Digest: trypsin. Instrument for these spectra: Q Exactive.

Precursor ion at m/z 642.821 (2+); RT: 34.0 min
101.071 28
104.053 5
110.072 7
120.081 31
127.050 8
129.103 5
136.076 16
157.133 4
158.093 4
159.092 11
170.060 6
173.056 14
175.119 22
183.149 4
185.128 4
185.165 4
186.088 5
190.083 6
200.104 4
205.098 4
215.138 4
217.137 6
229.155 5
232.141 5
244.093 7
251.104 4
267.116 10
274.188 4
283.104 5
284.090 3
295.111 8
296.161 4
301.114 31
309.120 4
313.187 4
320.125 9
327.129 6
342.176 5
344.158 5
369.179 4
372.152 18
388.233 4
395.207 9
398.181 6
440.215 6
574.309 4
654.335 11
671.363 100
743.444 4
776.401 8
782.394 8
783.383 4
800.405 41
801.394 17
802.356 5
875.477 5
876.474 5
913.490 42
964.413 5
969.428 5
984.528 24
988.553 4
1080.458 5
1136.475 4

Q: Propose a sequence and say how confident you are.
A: GDQALEPWNVR (confidence 99%)

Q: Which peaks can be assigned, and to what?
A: 101.071 [imm(Q)], 157.133 [AL-CO internal], 158.093 [y1-NH3], 159.092 [imm(W)], 173.056 [b2], 175.119 [y1], 185.128 [AL internal], 200.104 [QA internal], 244.093 [DQ internal], 274.188 [y2], 283.104 [b3-H2O], 284.090 [b3-NH3], 301.114 [b3], 313.187 [QAL internal], 344.158 [a4], 372.152 [b4], 388.233 [y3], 398.181 [PWN internal], 574.309 [y4], 654.335 [y5-NH3], 671.363 [y5], 782.394 [y6-H2O], 783.383 [y6-NH3], 800.405 [y6], 913.490 [y7], 984.528 [y8]

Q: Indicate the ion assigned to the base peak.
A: m/z 671.363 is labelled y5, which refers to the last 5 residues (PWNVR), charge 1+.

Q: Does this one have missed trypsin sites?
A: The peptide contains none.

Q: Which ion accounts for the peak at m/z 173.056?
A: m/z: 173.056 | Ion: b2 | Description: the first 2 residues (GD), charge 1+

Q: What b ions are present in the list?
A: b2, b3 and b4.